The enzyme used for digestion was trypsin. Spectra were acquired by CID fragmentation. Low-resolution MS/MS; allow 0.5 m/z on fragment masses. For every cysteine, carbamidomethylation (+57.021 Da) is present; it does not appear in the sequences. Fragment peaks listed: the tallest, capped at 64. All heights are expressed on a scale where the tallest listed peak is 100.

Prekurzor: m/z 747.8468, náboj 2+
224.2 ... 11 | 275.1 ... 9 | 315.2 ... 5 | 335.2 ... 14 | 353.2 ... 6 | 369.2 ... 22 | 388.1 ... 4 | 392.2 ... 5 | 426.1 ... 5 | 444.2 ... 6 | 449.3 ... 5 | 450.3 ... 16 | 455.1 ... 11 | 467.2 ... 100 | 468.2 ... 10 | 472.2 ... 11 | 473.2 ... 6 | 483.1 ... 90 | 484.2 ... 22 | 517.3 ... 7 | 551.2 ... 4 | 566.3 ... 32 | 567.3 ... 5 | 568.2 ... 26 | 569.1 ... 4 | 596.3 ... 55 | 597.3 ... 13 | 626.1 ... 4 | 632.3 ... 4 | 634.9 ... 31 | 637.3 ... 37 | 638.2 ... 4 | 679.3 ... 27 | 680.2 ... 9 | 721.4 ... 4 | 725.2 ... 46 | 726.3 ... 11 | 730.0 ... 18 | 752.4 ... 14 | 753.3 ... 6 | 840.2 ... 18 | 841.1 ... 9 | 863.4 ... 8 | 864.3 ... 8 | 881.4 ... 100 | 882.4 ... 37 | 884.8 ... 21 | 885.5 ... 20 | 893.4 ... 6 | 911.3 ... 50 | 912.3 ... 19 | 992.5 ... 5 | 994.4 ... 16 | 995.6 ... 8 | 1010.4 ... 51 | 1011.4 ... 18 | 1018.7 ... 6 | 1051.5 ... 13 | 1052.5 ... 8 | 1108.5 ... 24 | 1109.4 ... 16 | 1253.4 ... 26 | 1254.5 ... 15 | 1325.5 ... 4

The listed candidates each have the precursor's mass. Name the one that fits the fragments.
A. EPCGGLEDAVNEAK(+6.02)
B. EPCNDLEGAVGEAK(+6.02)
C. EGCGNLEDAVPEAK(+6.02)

Result: A, EPCGGLEDAVNEAK(+6.02). Matching b and y ions: 12 for A, 6 for B and 4 for C.

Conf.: very high
Peak annotations: 224.2: y2+, 335.2: y3-H2O+, 353.2: y3+, 369.2: b3-H2O+, 426.1: b4-H2O+, 444.2: b4+, 449.3: y4-H2O+, 450.3: y4-NH3+, 467.2: y4+, 468.2: y4+ isotope, 483.1: b5-H2O+, 484.2: b5-H2O+ isotope, 517.3: y10-H2O++, 566.3: y5+, 567.3: y5+ isotope, 596.3: b6-H2O+, 597.3: b6-H2O+ isotope, 634.9: y12++, 637.3: y6+, 638.2: y6+ isotope, 725.2: b7-H2O+, 726.3: b7-H2O+ isotope, 752.4: y7+, 753.3: y7+ isotope, 840.2: b8-H2O+, 841.1: b8-H2O+ isotope, 863.4: y8-H2O+, 881.4: y8+, 882.4: y8+ isotope, 911.3: b9-H2O+, 912.3: b9-H2O+ isotope, 994.4: y9+, 995.6: y9+ isotope, 1010.4: b10-H2O+, 1011.4: b10-H2O+ isotope, 1051.5: y10+, 1052.5: y10+ isotope, 1108.5: y11+, 1109.4: y11+ isotope, 1253.4: b12-H2O+, 1325.5: b13-NH3+